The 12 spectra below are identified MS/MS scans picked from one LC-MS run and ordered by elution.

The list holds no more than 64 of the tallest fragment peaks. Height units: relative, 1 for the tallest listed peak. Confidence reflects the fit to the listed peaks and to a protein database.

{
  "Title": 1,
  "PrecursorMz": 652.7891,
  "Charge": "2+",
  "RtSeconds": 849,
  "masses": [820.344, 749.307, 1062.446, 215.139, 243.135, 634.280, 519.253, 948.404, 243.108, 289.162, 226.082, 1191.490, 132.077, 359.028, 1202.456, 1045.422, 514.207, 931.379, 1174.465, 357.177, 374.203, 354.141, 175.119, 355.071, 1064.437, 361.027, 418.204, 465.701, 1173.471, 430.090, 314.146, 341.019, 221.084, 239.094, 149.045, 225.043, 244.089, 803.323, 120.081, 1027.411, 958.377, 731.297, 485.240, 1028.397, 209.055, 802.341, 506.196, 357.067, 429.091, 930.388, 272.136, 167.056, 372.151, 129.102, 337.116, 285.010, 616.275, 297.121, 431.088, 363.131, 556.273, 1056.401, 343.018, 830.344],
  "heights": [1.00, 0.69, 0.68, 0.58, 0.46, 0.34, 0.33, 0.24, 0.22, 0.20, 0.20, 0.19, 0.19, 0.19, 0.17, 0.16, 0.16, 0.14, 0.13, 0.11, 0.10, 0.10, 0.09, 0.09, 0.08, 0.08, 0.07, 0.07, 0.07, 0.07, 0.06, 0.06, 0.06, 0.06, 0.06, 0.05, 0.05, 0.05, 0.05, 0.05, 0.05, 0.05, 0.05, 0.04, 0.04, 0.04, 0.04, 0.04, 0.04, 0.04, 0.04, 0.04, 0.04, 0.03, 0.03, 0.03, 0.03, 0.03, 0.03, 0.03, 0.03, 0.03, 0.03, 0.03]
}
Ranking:
#1 IENQADDTENR (near certain)
PTMs: none; Monoisotopic mass: 1303.5640 Da; Neutral mass: 1303.564 Da
Assignments: 820.34 (y7) | 749.31 (y6) | 1062.45 (y9) | 215.14 (a2) | 243.14 (b2) | 634.28 (y5) | 519.25 (y4) | 948.40 (y8) | 243.11 (int. NQ) | 289.16 (y2) | 1191.49 (y10) | 1045.42 (y9-NH3) | 931.38 (y8-NH3) | 1174.47 (y10-NH3) | 357.18 (b3) | 354.14 (int. ENQ-H2O) | 175.12 (y1) | 418.20 (y3) | 465.70 (y8-H2O²⁺) | 1173.47 (y10-H2O) | 314.15 (int. NQA) | 803.32 (y7-NH3) | 731.30 (y6-H2O) | 485.24 (b4) | 802.34 (y7-H2O) | 930.39 (y8-H2O) | 272.14 (y2-NH3) | 372.15 (int. ENQ) | 616.28 (y5-H2O) | 556.27 (b5)

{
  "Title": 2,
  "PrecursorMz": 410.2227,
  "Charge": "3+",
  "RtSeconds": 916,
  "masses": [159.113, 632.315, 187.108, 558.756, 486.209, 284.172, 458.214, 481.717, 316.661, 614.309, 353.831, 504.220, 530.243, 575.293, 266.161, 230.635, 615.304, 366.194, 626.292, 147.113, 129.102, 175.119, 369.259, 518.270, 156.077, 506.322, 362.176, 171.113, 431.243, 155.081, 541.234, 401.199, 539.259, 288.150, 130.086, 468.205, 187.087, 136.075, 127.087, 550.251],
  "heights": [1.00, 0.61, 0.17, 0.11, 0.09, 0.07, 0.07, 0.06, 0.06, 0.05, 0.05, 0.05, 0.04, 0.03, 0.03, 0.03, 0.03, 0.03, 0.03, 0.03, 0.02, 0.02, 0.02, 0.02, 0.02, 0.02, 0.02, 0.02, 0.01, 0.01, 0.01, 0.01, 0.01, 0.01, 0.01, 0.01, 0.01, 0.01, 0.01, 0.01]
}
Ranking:
#1 VIRHPSYNSR (very likely)
PTMs: none; Monoisotopic mass: 1227.6473 Da; Neutral mass: 1227.646 Da
Assignments: 626.29 (y5) | 175.12 (y1) | 369.26 (b3) | 506.32 (b4) | 362.18 (y6²⁺) | 539.26 (y4) | 136.08 (Imm-Y)

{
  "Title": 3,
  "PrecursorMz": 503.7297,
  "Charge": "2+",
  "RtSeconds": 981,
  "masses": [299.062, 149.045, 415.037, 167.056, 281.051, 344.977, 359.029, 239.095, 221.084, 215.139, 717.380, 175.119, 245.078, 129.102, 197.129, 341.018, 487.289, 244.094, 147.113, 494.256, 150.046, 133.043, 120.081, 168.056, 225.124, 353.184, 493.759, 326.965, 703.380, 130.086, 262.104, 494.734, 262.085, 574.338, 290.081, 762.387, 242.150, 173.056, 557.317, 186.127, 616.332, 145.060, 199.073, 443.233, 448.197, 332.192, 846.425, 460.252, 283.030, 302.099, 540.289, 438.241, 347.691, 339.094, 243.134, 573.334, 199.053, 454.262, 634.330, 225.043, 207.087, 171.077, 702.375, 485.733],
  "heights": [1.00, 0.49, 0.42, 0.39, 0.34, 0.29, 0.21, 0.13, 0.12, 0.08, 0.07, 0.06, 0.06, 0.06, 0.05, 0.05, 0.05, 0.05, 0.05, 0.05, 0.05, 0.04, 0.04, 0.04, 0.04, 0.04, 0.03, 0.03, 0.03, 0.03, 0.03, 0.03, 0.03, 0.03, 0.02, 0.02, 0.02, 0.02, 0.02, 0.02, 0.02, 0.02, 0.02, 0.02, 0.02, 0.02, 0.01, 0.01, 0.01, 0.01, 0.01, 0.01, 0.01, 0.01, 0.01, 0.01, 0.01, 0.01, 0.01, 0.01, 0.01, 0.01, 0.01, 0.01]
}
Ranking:
#1 C(cam)ETEGPSVK (very likely)
PTMs: carbamidomethylation on C1; Monoisotopic mass: 1005.4437 Da; Neutral mass: 1005.445 Da
Assignments: 717.38 (y7) | 129.10 (y1-H2O) | 487.29 (y5) | 147.11 (y1) | 133.04 (a1) | 130.09 (y1-NH3) | 262.09 (a2) | 290.08 (b2) | 616.33 (y6) | 846.43 (y8)
Likely also present: DGEEIQNAK/2 at m/z 502.24, with 173.06 (b2) | 302.10 (b3) | 332.19 (y3) | 460.25 (y4) | 573.33 (y5) | 702.38 (y6)

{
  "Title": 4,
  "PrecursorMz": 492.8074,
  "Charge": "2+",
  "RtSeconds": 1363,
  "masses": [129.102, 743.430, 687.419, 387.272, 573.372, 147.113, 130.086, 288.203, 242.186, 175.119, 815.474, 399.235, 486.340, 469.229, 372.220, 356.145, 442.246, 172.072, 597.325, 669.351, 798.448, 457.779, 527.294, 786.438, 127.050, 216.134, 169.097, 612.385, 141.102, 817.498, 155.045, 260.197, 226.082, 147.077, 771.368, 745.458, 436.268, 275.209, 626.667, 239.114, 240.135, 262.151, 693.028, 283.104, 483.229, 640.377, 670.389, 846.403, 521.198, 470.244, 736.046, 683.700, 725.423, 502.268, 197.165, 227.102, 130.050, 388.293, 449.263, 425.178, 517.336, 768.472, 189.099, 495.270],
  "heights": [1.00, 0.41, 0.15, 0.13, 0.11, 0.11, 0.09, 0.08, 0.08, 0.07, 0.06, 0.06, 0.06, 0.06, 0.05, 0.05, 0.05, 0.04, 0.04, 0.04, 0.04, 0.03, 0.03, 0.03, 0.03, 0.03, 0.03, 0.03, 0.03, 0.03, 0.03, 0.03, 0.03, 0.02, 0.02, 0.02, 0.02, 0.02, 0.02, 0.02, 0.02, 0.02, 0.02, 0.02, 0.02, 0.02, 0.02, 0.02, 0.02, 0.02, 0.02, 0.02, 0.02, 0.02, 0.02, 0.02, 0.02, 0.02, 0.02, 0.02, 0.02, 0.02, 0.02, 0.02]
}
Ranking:
#1 EPEIKKIK (very likely)
PTMs: none; Monoisotopic mass: 983.6015 Da; Neutral mass: 983.600 Da
Assignments: 129.10 (y1-H2O) | 147.11 (y1) | 130.09 (y1-NH3) | 242.19 (y2-H2O) | 469.23 (b4) | 356.15 (b3) | 597.33 (b5) | 260.20 (y2) | 725.42 (b6) | 227.10 (b2) | 388.29 (y3)
Likely also present: GNQNSVVLR/2 at m/z 493.77, with 172.07 (b2) | 175.12 (y1) | 288.20 (y2) | 387.27 (y3) | 486.34 (y4) | 573.37 (y5) | 687.42 (y6) | 815.47 (y7)

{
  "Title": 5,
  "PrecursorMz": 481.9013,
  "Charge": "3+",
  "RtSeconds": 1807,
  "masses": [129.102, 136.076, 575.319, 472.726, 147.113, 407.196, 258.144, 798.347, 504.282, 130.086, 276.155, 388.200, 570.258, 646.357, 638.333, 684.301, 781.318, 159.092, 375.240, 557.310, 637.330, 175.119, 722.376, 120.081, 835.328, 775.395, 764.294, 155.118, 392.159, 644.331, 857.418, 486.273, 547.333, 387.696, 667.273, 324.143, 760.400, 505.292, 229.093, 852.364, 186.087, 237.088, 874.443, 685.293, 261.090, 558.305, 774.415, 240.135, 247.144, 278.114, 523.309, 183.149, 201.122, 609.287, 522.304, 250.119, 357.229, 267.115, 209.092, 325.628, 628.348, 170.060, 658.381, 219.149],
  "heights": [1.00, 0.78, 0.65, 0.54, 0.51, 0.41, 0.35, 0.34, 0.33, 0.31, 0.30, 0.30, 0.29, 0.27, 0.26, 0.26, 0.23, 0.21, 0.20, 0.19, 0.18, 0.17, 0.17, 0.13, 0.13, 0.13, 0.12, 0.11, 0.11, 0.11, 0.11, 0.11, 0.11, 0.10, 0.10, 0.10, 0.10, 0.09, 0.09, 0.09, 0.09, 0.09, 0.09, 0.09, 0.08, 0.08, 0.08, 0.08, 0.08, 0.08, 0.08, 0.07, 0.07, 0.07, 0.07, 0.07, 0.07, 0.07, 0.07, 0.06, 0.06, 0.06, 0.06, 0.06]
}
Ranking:
#1 KFVEAANNYMEK (near certain)
PTMs: none; Monoisotopic mass: 1442.6864 Da; Neutral mass: 1442.682 Da
Assignments: 129.10 (y1-H2O) | 136.08 (Imm-Y) | 575.32 (b5) | 147.11 (y1) | 407.20 (y3) | 258.14 (y2-H2O) | 798.35 (y6) | 504.28 (b4) | 130.09 (y1-NH3) | 276.16 (y2) | 570.26 (y4) | 646.36 (b6) | 684.30 (y5) | 781.32 (y6-NH3) | 375.24 (b3) | 557.31 (b5-H2O) | 120.08 (Imm-F) | 392.16 (int. NNY) | 857.42 (b8-NH3) | 486.27 (b4-H2O) | 667.27 (y5-NH3) | 760.40 (b7) | 229.09 (int. NN) | 852.36 (y7-NH3) | 186.09 (int. AN) | 874.44 (b8) | 261.09 (int. ME) | 247.14 (int. FV) | 278.11 (int. NY) | 250.12 (int. NY-CO) | 357.23 (b3-H2O) | 628.35 (b6-H2O) | 219.15 (int. FV-CO)

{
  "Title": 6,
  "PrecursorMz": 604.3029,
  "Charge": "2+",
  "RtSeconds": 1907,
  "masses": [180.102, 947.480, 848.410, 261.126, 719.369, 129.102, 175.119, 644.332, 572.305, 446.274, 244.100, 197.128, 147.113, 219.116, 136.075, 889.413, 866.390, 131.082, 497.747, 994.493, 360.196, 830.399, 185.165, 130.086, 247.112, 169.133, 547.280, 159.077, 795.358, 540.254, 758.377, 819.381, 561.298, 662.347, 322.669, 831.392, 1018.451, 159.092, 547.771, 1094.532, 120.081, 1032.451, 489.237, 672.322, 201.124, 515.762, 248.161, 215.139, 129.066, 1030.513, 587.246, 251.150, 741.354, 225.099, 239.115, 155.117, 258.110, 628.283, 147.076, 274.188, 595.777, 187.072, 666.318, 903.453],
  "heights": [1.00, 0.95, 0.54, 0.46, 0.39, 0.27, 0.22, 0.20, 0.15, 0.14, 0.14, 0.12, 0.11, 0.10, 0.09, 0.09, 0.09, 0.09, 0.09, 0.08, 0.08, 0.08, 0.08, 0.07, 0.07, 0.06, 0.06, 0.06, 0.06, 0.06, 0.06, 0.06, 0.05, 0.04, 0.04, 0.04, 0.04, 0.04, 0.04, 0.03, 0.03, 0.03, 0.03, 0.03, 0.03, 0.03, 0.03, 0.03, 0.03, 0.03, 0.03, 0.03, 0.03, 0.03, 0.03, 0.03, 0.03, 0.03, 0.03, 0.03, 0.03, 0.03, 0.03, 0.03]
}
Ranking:
#1 LM(ox)VEGTDATVR (near certain)
PTMs: oxidation on M2; Monoisotopic mass: 1206.5914 Da; Neutral mass: 1206.591 Da
Assignments: 947.48 (y9) | 848.41 (y8) | 261.13 (b2) | 719.37 (y7) | 175.12 (y1) | 644.33 (y6-H2O) | 572.31 (prec-CH4SO²⁺) | 446.27 (y4) | 197.13 (b2-CH4SO) | 219.12 (int. M(ox)V-CO) | 131.08 (int. GT-CO) | 360.20 (b3) | 830.40 (y8-H2O) | 247.11 (int. M(ox)V) | 159.08 (int. GT) | 561.30 (y5) | 662.35 (y6) | 322.67 (y6-H2O²⁺) | 831.39 (y8-NH3) | 489.24 (b4) | 201.12 (int. TV) | 1030.51 (y10-CH4SO) | 274.19 (y2) | 187.07 (int. EG)

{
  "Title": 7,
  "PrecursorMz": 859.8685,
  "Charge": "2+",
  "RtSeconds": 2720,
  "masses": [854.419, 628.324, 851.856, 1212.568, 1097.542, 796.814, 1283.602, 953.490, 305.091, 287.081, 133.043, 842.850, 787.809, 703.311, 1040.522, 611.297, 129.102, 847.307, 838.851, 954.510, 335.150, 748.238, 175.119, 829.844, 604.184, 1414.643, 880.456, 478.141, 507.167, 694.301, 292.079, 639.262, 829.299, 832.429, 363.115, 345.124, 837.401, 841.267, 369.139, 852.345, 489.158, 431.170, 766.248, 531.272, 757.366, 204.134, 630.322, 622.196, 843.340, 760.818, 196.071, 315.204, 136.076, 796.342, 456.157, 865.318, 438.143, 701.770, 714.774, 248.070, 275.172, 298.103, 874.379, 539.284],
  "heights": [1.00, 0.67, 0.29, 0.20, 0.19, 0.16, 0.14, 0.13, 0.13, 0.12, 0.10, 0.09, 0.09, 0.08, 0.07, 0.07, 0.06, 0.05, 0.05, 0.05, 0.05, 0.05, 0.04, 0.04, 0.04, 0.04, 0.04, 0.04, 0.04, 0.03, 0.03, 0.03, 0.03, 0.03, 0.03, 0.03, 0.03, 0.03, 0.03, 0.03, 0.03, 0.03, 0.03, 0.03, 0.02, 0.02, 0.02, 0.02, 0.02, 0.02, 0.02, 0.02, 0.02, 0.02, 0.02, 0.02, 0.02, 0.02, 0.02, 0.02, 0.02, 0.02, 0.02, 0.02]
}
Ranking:
#1 GSC(cam)MADGSVPEPPVC(cam)R (near certain)
PTMs: carbamidomethylation on C3 and carbamidomethylation on C15; Monoisotopic mass: 1717.7222 Da; Neutral mass: 1717.722 Da
Assignments: 854.42 (y7) | 628.32 (y5) | 1212.57 (y11) | 1097.54 (y10) | 1283.60 (y12) | 953.49 (y8) | 305.09 (b3) | 287.08 (b3-H2O) | 133.04 (Imm-C(cam)) | 1040.52 (y9) | 611.30 (y5-NH3) | 847.31 (b9-H2O) | 335.15 (y2) | 748.24 (b8-H2O) | 175.12 (y1) | 604.18 (b6-H2O) | 1414.64 (y13) | 478.14 (int. C(cam)MAD) | 507.17 (b5) | 292.08 (int. C(cam)M) | 363.12 (int. C(cam)MA) | 489.16 (b5-H2O) | 766.25 (b8) | 531.27 (y4) | 757.37 (y6) | 622.20 (b6) | 865.32 (b9) | 248.07 (int. SC(cam))

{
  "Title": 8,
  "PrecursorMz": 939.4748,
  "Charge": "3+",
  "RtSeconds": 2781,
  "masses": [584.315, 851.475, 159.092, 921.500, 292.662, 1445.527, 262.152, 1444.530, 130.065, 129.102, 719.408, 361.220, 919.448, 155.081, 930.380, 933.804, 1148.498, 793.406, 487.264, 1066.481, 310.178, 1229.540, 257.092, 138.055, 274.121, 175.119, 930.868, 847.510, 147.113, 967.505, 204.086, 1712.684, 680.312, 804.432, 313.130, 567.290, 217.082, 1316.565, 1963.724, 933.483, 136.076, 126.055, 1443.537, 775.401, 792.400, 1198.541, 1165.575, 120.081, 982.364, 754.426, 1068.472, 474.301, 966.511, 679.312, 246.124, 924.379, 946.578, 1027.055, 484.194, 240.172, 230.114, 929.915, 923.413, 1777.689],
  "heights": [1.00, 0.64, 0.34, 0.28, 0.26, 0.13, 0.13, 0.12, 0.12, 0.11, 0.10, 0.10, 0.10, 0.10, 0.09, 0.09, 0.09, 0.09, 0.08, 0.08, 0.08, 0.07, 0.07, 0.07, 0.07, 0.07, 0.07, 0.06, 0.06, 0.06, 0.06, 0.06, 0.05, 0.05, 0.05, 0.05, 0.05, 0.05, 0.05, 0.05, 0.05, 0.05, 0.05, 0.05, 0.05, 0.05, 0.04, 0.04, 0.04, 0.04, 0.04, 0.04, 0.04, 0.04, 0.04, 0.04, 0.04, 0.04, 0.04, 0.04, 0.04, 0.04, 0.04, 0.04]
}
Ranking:
#1 QTFQC(cam)VATHAAGNGQADIVKPNVVYK (very likely)
PTMs: carbamidomethylation on C5; Monoisotopic mass: 2815.4075 Da; Neutral mass: 2815.403 Da
Assignments: 129.10 (y1-H2O) | 719.41 (y6) | 933.80 (prec-NH3³⁺) | 310.18 (y2) | 847.51 (y7) | 147.11 (y1) | 933.48 (prec-H2O³⁺) | 136.08 (Imm-Y) | 1198.54 (b11-NH3) | 120.08 (Imm-F) | 946.58 (y8) | 1027.06 (y20²⁺) | 230.11 (b2)
Likely also present: WSGSTPIC(cam)SHDTGDNC(cam)ADPGIPPGASR/3 at m/z 938.07, with 175.12 (y1) | 262.15 (y2) | 274.12 (b2) | 487.26 (y5) | 584.32 (y6) | 754.43 (y8) | 851.48 (y9) | 966.51 (y10)

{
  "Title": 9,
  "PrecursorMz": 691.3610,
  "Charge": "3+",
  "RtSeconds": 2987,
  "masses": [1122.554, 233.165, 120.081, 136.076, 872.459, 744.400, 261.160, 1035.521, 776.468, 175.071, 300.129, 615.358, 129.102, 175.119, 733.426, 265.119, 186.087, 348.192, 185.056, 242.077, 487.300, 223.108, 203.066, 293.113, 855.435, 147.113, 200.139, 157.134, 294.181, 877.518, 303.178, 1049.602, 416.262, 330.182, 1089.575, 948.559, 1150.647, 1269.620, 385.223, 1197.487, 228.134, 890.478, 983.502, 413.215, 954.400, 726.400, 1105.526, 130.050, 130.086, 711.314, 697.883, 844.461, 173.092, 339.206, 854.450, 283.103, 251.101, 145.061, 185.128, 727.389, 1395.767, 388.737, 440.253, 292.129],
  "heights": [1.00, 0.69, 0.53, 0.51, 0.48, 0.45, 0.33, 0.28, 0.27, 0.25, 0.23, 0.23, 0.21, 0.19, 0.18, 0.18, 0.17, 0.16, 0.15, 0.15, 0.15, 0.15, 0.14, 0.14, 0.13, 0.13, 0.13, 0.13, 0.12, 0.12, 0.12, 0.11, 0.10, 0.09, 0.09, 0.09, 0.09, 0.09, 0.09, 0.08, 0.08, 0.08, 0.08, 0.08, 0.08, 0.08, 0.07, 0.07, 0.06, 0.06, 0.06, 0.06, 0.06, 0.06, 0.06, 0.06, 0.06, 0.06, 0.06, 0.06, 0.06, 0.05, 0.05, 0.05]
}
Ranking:
#1 YELQIHAQPMQPVKDFK (very likely)
PTMs: none; Monoisotopic mass: 2071.0561 Da; Neutral mass: 2071.061 Da
Assignments: 120.08 (Imm-F) | 136.08 (Imm-Y) | 129.10 (y1-H2O) | 733.43 (y6) | 265.12 (a2) | 293.11 (b2) | 855.44 (b7) | 147.11 (y1) | 294.18 (y2) | 1089.58 (y9) | 890.48 (y15²⁺) | 983.50 (b8) | 130.09 (y1-NH3) | 844.46 (y7-NH3) | 440.25 (int. PVKD)
Likely also present: LFSYQEQALQR/2 at m/z 691.86, with 175.12 (y1) | 261.16 (b2) | 303.18 (y2) | 348.19 (b3) | 416.26 (y3) | 487.30 (y4) | 615.36 (y5) | 744.40 (y6) | 872.46 (y7) | 1035.52 (y8) | 1122.55 (y9) | 1269.62 (y10)

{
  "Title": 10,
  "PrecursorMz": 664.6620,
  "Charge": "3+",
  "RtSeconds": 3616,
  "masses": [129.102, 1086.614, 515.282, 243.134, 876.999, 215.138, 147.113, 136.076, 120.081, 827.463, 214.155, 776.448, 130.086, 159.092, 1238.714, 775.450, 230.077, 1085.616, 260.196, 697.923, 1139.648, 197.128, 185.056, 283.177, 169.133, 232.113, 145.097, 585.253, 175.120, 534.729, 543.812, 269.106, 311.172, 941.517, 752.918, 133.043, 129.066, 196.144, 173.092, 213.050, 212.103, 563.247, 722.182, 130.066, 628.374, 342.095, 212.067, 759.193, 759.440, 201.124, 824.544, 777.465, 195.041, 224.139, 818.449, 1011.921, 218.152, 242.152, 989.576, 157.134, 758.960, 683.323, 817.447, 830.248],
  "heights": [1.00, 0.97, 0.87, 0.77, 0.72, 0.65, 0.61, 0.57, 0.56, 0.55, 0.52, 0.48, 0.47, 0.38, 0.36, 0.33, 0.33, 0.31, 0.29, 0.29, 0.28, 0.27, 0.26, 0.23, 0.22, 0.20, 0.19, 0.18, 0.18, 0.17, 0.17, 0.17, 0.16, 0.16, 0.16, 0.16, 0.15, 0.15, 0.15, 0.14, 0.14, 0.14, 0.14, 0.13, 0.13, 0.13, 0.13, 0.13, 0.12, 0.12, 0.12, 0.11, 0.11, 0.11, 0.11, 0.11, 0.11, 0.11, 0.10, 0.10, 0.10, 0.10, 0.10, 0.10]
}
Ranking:
#1 DNEEWQQSM(ox)KDVLIIK (very likely)
PTMs: oxidation on M9; Monoisotopic mass: 1990.9670 Da; Neutral mass: 1990.964 Da
Assignments: 129.10 (y1-H2O) | 147.11 (y1) | 130.09 (y1-NH3) | 159.09 (Imm-W) | 230.08 (b2) | 260.20 (y2) | 752.92 (y12²⁺) | 213.05 (b2-NH3) | 342.10 (b3-NH3) | 212.07 (b2-H2O) | 817.45 (y13²⁺)

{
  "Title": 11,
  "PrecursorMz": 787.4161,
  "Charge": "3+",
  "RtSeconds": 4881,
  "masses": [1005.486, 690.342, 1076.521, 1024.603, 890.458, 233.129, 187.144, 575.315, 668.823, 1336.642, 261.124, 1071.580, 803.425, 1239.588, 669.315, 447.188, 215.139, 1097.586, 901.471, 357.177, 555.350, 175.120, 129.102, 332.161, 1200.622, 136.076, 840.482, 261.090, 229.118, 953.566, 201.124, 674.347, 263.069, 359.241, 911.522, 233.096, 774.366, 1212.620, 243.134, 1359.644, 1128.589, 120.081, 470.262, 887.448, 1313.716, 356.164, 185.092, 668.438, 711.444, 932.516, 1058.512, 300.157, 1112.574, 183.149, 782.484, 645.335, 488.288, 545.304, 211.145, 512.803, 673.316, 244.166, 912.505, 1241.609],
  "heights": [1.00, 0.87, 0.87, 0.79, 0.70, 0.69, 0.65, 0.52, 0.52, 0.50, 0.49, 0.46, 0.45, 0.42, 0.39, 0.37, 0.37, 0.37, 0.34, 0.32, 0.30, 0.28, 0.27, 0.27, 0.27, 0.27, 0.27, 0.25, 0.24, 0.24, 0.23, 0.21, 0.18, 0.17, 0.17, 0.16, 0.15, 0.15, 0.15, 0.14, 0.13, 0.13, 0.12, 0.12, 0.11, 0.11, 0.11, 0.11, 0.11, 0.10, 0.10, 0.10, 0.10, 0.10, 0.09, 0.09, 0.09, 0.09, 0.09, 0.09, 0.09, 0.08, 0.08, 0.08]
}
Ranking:
#1 VEQLKLELAPYADSLDSEALR (near certain)
PTMs: none; Monoisotopic mass: 2359.2271 Da; Neutral mass: 2359.226 Da
Assignments: 1005.49 (y9) | 690.34 (y6) | 1076.52 (y10) | 1024.60 (b9) | 890.46 (y8) | 233.13 (int. PY-CO) | 575.32 (y5) | 668.82 (y12²⁺) | 1336.64 (y12) | 261.12 (int. PY) | 803.43 (y7) | 1239.59 (y11) | 447.19 (int. PYAD) | 357.18 (b3) | 175.12 (y1) | 332.16 (int. APY) | 136.08 (Imm-Y) | 840.48 (b7) | 229.12 (b2) | 953.57 (b8) | 201.12 (a2) | 359.24 (y3) | 243.13 (int. LE) | 470.26 (b4) | 711.44 (b6) | 1058.51 (y10-H2O) | 488.29 (y4) | 512.80 (b9²⁺) | 673.32 (y6-NH3)
Likely also present: TLM(ox)DPIITEYYAK/2 at m/z 787.39, with 215.14 (b2) | 774.37 (y6) | 887.45 (y7) | 901.47 (b8) | 1097.59 (y9) | 1212.62 (y10) | 1359.64 (y11)

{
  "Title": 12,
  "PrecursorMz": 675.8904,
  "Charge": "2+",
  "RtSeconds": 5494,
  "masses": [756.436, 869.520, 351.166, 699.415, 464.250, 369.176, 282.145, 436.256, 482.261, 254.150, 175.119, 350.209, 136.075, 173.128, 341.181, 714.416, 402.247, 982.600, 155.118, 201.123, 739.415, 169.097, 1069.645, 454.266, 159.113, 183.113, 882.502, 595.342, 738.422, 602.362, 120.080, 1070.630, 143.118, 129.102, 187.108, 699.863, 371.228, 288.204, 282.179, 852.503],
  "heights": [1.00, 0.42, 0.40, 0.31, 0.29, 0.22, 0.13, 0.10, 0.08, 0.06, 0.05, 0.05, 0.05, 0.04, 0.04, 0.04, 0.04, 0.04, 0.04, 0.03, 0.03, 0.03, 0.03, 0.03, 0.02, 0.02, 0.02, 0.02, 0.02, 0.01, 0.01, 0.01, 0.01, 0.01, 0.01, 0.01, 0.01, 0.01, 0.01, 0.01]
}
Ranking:
#1 (pyro)-QAVSLLGPTVNIR (near certain)
PTMs: cyclisation to pyroglutamate on the N-terminus; Monoisotopic mass: 1349.7667 Da; Neutral mass: 1349.766 Da
Assignments: 756.44 (y7) | 869.52 (y8) | 351.17 (b4-H2O) | 699.42 (y6) | 464.25 (b5-H2O) | 369.18 (b4) | 282.15 (b3) | 482.26 (b5) | 254.15 (a3) | 175.12 (y1) | 350.21 (y6²⁺) | 173.13 (int. SL-CO) | 341.18 (a4) | 402.25 (y3) | 982.60 (y9) | 201.12 (int. SL) | 739.42 (y7-NH3) | 169.10 (int. VS-H2O) | 1069.65 (y10) | 454.27 (a5) | 159.11 (int. VS-CO) | 183.11 (int. SL-H2O) | 595.34 (b6) | 738.42 (y7-H2O) | 602.36 (y5) | 187.11 (int. VS) | 371.23 (int. AVSL) | 288.20 (y2)

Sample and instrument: The biological source of the sample is Dicentrarchus labrax. Serum proteins run briefly into SDS-PAGE, excised as a single band, trypsin digested; peptides separated by reverse-phase nanoLC (Vanquish Neo) and analysed label-free on an Orbitrap Exploris 480. Experimental condition: material: blood serum. Protease used: trypsin. Note that the instrument was Orbitrap Exploris 480.